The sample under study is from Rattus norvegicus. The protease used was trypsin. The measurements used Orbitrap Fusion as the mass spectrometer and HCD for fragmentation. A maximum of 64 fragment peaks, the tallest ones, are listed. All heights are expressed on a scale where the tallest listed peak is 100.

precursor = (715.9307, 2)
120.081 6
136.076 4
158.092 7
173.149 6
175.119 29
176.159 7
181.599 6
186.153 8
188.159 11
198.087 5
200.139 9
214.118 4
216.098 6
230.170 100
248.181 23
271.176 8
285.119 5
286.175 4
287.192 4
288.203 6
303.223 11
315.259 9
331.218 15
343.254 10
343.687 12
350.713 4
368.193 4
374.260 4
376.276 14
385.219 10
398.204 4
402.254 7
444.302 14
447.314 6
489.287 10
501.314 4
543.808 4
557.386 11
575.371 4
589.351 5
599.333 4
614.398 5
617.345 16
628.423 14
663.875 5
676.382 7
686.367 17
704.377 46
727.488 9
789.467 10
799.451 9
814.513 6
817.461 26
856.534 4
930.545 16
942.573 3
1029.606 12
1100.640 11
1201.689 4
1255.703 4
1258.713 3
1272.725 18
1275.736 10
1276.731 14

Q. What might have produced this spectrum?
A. [+229.1629]-TASQSLLVNLR (confident)

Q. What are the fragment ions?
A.
cleaved tag	230.170
b5	704.377
y1	175.119
b6	817.461
b5-18	686.367
b4	617.345
b7	930.545
b1	331.218
b8	1029.606
y10	1100.640
a1	303.223
y3-17	385.219
a6	789.467
b3	489.287
y6	727.488
b6-18	799.451
y2-17	271.176
y1-17	158.092
b2	402.254
a5	676.382
y2	288.203
internal SQ	216.098
y7	814.513
y5	614.398
internal SQ-18	198.087
a4	589.351
a2	374.260
internal VN	214.118
y4	501.314
b4-18	599.333
y8	942.573

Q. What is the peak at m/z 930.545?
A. Assignment for m/z 930.545: b7, i.e. the first 7 residues (TASQSLL), charge 1+.

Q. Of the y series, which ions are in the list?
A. y1, y2, y4, y5, y6, y7, y8 and y10.

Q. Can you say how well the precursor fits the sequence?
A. The calculated value is m/z 715.9301, and the resulting error is +0.9 ppm.